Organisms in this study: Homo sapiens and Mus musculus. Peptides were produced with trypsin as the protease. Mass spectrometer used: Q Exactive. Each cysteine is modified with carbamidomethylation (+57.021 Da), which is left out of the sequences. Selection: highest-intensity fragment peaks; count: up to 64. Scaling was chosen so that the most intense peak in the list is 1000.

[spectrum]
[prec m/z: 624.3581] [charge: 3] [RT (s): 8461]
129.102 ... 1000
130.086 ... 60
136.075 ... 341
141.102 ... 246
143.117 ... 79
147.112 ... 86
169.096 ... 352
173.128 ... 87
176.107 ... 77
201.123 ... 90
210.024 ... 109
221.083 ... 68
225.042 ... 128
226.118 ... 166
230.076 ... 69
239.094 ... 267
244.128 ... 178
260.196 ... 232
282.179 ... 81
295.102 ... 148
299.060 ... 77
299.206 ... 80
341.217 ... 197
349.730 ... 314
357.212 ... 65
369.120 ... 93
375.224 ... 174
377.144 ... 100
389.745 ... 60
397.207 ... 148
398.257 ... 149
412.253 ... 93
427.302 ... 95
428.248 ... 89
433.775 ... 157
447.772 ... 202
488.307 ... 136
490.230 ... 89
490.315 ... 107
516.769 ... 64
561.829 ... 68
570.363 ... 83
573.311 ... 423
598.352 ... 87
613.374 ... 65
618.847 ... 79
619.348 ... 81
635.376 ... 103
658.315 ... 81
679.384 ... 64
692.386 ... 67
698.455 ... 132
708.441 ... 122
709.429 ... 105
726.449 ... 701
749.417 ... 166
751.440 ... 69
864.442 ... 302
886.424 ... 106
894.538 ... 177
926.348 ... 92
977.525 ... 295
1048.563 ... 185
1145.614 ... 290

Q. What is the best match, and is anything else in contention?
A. KGLKEGIPALDNFLDKL (99%)

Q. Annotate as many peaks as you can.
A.
726.449,b7
573.311,y10^2+
169.096,b2-NH3
864.442,y7
977.525,y8
1145.614,y10
141.102,b3-H2O^2+
260.196,y2
447.772,b9^2+
1048.563,y9
244.128,DK internal
894.538,b9
375.224,y3
749.417,y6
397.207,EGIP internal
488.307,y4
698.455,a7
708.441,b7-H2O
709.429,b7-NH3
635.376,y5
377.144,DNF internal
427.302,b4
412.253,b8^2+
490.230,LDNF internal
428.248,GLKE internal
658.315,PALDNF internal
619.348,b12^2+ M+1
282.179,b3-NH3
299.206,b3
618.847,b12^2+
230.076,DN internal
561.829,b11^2+
692.386,b13^2+
357.212,y3-H2O

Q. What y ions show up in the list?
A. y2, y3, y4, y5, y6, y7, y8, y9 and y10.

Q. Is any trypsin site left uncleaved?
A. 3; cleavage was missed after K1, K4 and K16.

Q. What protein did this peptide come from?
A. Elongation factor 2 (EEF2, P13639, Homo sapiens), residues 842 to 858; number of other genes with the same peptide: 1.

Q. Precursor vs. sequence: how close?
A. Taking 624.3594 as the calculated m/z, the error equals -2.1 ppm.